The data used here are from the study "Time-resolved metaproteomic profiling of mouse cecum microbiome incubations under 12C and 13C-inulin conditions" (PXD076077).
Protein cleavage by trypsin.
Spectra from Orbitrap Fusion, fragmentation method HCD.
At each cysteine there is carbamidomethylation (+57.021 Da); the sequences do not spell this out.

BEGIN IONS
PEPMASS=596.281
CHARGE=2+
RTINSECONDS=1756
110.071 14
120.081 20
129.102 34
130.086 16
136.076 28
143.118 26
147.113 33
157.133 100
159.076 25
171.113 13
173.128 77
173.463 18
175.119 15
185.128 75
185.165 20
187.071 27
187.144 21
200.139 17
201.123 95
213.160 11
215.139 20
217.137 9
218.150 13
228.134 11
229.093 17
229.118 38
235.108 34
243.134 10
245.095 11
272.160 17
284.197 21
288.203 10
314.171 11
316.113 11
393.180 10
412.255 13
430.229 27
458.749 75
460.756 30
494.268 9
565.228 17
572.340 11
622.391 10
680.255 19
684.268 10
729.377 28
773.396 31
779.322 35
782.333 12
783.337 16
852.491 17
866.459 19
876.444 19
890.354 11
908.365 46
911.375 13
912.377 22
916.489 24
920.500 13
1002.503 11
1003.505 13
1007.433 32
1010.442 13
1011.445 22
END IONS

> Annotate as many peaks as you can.
147.113: y1 +K, 393.180: y3 +MD, 565.228: y5 +GD, 680.255: y6 +D, 779.322: y7 +V, 908.365: y8 +E, 1007.433: y9 +V, 185.128: b2 +AL, 284.197: b3 +V, 129.102: y1-H2O, 130.086: y1-NH3, 890.354: y8-H2O, 157.133: a2

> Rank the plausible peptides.
ALVEVDGDMDK
How sure: 99%